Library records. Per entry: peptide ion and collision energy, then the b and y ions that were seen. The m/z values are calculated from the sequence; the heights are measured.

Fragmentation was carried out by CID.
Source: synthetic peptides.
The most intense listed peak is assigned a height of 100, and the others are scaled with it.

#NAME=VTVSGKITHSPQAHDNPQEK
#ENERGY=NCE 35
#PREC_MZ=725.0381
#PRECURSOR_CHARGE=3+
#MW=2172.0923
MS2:
(582.276, 100) (y10++)
(937.461, 97) (y17++)
(625.792, 75) (y11++)
(779.902, 66) (b15++)
(615.310, 60) (y5+)
(893.945, 54) (y16++)
(1014.001, 40) (b19++)
(938.433, 39) (y8+)
(1010.563, 39) (b10+)
(836.924, 37) (b16++)
(685.424, 35) (b7+)
(949.479, 31) (b18++)
(501.267, 31) (y4+)
(744.845, 30) (y13++)
(923.531, 29) (b9+)
(867.396, 27) (y7+)
(694.321, 26) (y12++)
(801.387, 25) (y14++)
(1163.544, 24) (y10+)
(865.434, 22) (y15++)
(885.450, 16) (b17++)
(618.341, 15) (b12++)
(653.859, 12) (b13++)
(505.785, 12) (b10++)
(572.340, 12) (b6+)
(730.337, 11) (y6+)
(276.155, 10) (y2+)
(434.201, 9) (y7++)
(387.224, 8) (b4+)
(554.311, 7) (b11++)
(1250.576, 7) (y11+)
(462.269, 6) (b9++)
(786.472, 6) (b8+)
(444.245, 5) (b5+)
(1037.519, 5) (y19++)
(404.214, 3) (y3+)
(300.192, 3) (b3+)
(308.158, 2) (y5++)
(1306.711, 2) (b13+)
(1066.491, 2) (y9+)
(343.216, 1) (b7++)
(1235.674, 1) (b12+)
(1488.683, 1) (y13+)
(251.137, 1) (y4++)
(1107.616, 1) (b11+)
(1387.635, 1) (y12+)
(1443.770, 1) (b14+)
(1558.797, 1) (b15+)
END

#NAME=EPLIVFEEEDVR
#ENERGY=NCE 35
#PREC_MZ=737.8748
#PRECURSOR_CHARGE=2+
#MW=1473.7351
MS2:
(923.411, 100) (y7+)
(1022.479, 71) (y8+)
(776.342, 22) (y6+)
(647.299, 15) (y5+)
(1201.562, 8) (b10+)
(552.339, 7) (b5+)
(518.257, 7) (y4+)
(274.187, 6) (y2+)
(624.827, 6) (y10++)
(1135.563, 6) (y9+)
(699.408, 3) (b6+)
(453.271, 3) (b4+)
(389.214, 3) (y3+)
(568.285, 3) (y9++)
(511.743, 2) (y8++)
(1248.647, 2) (y10+)
(957.493, 2) (b8+)
(673.354, 2) (y11++)
(1086.535, 1) (b9+)
(828.450, 1) (b7+)
(1300.631, 1) (b11+)
(340.187, 1) (b3+)
(227.103, 1) (b2+)
(462.209, 1) (y7++)
(1345.700, 1) (y11+)
END

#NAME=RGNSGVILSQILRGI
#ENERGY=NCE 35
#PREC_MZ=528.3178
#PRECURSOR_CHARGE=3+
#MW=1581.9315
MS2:
(697.915, 100) (b13++)
(726.426, 43) (b14++)
(619.864, 17) (b12++)
(563.322, 16) (b11++)
(345.224, 16) (y3+)
(458.309, 15) (y4+)
(189.123, 11) (y2+)
(506.780, 9) (b10++)
(506.829, 9) (y9++)
(571.295, 8) (b6+)
(571.393, 8) (y5+)
(399.235, 7) (b8++)
(684.379, 5) (b7+)
(442.751, 4) (b9++)
(786.483, 3) (y7+)
(342.693, 3) (b7++)
(450.287, 3) (y8++)
(797.463, 2) (b8+)
(393.745, 2) (y7++)
(1012.553, 2) (b10+)
(1012.651, 2) (y9+)
(685.412, 1) (y13++)
(415.205, 1) (b4+)
(472.226, 1) (b5+)
(899.567, 1) (y8+)
(286.151, 1) (b6++)
(286.200, 1) (y5++)
(350.229, 1) (y6++)
(884.495, 1) (b9+)
(328.173, 1) (b3+)
(628.390, 1) (y12++)
(214.130, 1) (b2+)
(1125.637, 1) (b11+)
(556.364, 1) (y10++)
(173.116, 1) (y3++)
END

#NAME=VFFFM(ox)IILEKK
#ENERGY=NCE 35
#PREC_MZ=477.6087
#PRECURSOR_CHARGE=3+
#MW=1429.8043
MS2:
(592.841, 100) (y9++)
(666.375, 26) (y10++)
(247.144, 11) (b2+)
(519.307, 5) (y8++)
(445.773, 4) (y7++)
(517.334, 2) (y4+)
(404.250, 2) (y3+)
(630.419, 2) (y5+)
(394.213, 2) (b3+)
(275.208, 2) (y2+)
(801.400, 1) (b6+)
(541.281, 1) (b4+)
(147.113, 1) (y1+)
(743.503, 1) (y6+)
(372.255, 1) (y6++)
(259.171, 1) (y4++)
(914.484, 1) (b7+)
(202.629, 1) (y3++)
(1037.606, 1) (y8+)
(138.108, 1) (y2++)
(890.538, 1) (y7+)
(1027.568, 1) (b8+)
END

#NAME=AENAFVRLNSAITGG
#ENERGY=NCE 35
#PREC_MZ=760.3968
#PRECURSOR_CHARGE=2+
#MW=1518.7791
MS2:
(694.370, 100) (b13++)
(1286.685, 66) (b12+)
(643.846, 49) (b12++)
(722.881, 37) (b14++)
(1173.601, 33) (b11+)
(587.304, 26) (b11++)
(888.490, 25) (y9+)
(1015.532, 20) (b9+)
(732.389, 16) (y8+)
(901.489, 14) (b8+)
(1102.564, 13) (b10+)
(987.558, 12) (y10+)
(788.405, 10) (b7+)
(632.304, 10) (b6+)
(234.108, 8) (y3+)
(1134.627, 8) (y11+)
(505.262, 7) (y6+)
(347.193, 7) (y4+)
(619.305, 7) (y7+)
(660.357, 6) (y13++)
(386.167, 6) (b4+)
(533.235, 5) (b5+)
(418.230, 4) (y5+)
(603.336, 2) (y12++)
(1205.664, 2) (y12+)
(315.130, 2) (b3+)
(508.270, 2) (b9++)
(1319.707, 1) (y13+)
(1387.733, 1) (b13+)
(494.283, 1) (y10++)
(451.248, 1) (b8++)
(1448.749, 1) (y14+)
END

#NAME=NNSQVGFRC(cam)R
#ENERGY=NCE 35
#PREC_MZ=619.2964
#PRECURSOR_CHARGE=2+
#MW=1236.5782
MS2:
(505.253, 100) (y8++)
(562.275, 90) (y9++)
(335.150, 71) (y2+)
(695.341, 52) (y5+)
(1063.474, 49) (b9+)
(903.443, 46) (b8+)
(229.093, 44) (b2+)
(316.125, 42) (b3+)
(444.184, 40) (b4+)
(491.251, 37) (y3+)
(794.409, 32) (y6+)
(543.252, 23) (b5+)
(397.708, 22) (y6++)
(461.737, 20) (y7++)
(638.319, 18) (y4+)
(532.241, 11) (b9++)
(1009.500, 10) (y8+)
(175.119, 8) (y1+)
(747.342, 8) (b7+)
(922.468, 7) (y7+)
(348.174, 6) (y5++)
END